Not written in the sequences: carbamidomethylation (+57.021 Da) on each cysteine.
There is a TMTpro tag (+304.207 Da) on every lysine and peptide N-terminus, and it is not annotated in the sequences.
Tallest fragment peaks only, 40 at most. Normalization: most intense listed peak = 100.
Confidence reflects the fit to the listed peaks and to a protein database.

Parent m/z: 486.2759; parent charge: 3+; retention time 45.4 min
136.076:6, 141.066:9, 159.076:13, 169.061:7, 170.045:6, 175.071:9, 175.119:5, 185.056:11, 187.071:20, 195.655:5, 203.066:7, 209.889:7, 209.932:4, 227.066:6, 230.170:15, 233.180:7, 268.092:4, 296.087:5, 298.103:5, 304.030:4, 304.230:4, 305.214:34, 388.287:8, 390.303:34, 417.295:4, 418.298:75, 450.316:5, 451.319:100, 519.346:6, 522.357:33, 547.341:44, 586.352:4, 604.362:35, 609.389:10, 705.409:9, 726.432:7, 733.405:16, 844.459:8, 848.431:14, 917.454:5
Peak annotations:
451.319 → y_1 +K
522.357 → y_2 +A
609.389 → y_3 +S
418.298 → b_1 +I
547.341 → b_2 +E
604.362 → b_3 +G
733.405 → b_4 +E
848.431 → b_5 +D
586.352 → b_3-H2O
917.454 → b_6-H2O
390.303 → a_1
519.346 → a_2
705.409 → a_4
141.066 → int(SA-H2O)
159.076 → int(SA)
169.061 → int(EG-H2O)
175.071 → int(DS-CO)
185.056 → int(DS-H2O)
187.071 → int(EG)
203.066 → int(DS)
305.214 → whole tag
Possible identities:
1. IEGEDSAK (prob. 0.99)
Modifications: only the fixed ones
Theoretical neutral mass: 1455.8066 Da
Error: -0.5 ppm
Explained intensity: 81%
Cleavages seen: 7 of 7
Protein match: Phosphoenolpyruvate carboxykinase, cytosolic [GTP] (Pck1, P07379)
Species: Rattus norvegicus
Observed mass: 1455.806 Da

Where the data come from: Sample species: Rattus norvegicus. Recorded for this sample: strain: Wistar (RjHan:WI), male; material: liver; fraction: 2. Digested with trypsin. Instrument: Q Exactive HF, HCD.